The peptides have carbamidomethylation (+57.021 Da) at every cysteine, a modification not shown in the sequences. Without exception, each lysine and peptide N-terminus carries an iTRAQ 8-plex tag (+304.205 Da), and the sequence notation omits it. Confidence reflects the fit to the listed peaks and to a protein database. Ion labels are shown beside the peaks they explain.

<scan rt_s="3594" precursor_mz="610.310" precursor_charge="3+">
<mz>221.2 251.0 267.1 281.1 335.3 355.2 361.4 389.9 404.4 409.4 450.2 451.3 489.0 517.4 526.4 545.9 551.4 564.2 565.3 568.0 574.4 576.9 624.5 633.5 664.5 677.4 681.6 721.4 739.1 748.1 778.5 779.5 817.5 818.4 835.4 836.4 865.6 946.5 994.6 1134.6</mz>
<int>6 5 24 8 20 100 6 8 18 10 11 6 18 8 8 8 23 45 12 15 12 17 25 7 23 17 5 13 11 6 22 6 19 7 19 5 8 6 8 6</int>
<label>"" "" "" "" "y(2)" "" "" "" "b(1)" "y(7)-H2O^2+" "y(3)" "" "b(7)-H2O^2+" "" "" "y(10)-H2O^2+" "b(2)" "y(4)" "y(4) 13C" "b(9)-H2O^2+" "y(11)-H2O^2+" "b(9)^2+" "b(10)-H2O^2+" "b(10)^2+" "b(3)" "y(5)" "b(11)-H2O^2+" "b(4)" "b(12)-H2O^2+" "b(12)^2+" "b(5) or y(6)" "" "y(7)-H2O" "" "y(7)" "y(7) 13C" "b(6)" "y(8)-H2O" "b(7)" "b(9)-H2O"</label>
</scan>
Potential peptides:
1. VFLGGSEGTLNDCR (prob. 99%)
Mods: only the fixed ones; Elemental formula: C70[13C]7H125N22[15N]O26S; Monoisotopic mass: 1827.9092 Da; Explained intensity: 68%; Bonds covered: 10 of 13; Source protein: E3 ubiquitin-protein ligase UHRF (Uhrf2, A6I0X9); Measured neutral mass: 1827.908 Da; Order taken from the database: G5-S6, G8-T9, C13-R14

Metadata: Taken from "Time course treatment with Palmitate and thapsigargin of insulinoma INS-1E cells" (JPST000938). The sample was sourced from Rattus rattus. Conditions of this sample: material: INS-1E insulinoma cells; strain: INS-1E. The proteins underwent trypsin digestion. MS instrument: LTQ Orbitrap Velos | fragmentation: CID. Low-resolution MS/MS; allow 0.5 m/z on fragment masses.